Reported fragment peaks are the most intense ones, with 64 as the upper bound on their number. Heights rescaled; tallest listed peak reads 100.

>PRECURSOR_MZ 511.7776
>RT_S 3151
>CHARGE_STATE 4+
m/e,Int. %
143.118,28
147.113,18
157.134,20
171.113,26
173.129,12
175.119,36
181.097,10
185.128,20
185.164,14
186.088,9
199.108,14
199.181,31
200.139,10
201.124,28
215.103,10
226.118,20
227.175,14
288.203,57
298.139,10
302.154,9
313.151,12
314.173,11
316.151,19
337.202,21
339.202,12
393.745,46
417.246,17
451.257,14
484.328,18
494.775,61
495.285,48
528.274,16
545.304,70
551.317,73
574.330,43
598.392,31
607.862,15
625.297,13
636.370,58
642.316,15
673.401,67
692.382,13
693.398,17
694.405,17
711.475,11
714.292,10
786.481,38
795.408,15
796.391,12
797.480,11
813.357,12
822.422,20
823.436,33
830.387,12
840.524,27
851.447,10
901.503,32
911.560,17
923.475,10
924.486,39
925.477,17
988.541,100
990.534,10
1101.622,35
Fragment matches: y1 +R = 175.12, y2 +L = 288.20, y3 +E = 417.25, y4 +Q = 545.30, y5 +K = 673.40, y5++ = 337.20, y6 +I = 786.48, y6++ = 393.75, y7 +D = 901.50, y7++ = 451.26, y8 +S = 988.54, y8++ = 494.78, y9 +I = 1101.62, y9++ = 551.32, y10++ +L = 607.86, y11++ +G = 636.37, y15++ = 851.45, b2 +VD = 215.10, b5 +KNA = 528.27, b6 +N = 642.32, b8 +MG = 830.39, b6-NH3 = 625.30, b6-NH3++ = 313.15, b8-NH3 = 813.36, internal GL-CO = 143.12, internal GL = 171.11, internal IS-CO = 173.13, internal NA = 186.09, internal LI-CO = 199.18, internal IS = 201.12, internal LI = 227.18, internal ISD-H2O = 298.14, internal MGL = 302.15, internal ISD = 316.15
Putative IDs:
#1 VDKNANMGLISDIKQELR	50%
#2 VDKNANMGIISDIKQELR	50%
Mass alone cannot separate the I and L versions.
Neutral mass: 2043.081 Da

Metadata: Sample origin: Maribacter sp. MAR_2009_72. The sample: strain: MAR_2009_72 (DSM 29384); material: cells; medium: HaHa_100V with 0.3 g/L casamino acids; treatment: galactose; dose: 2 g/L; time: harvest at OD600 0.25. Digest: trypsin. Data were collected with HCD fragmentation on Q Exactive HF.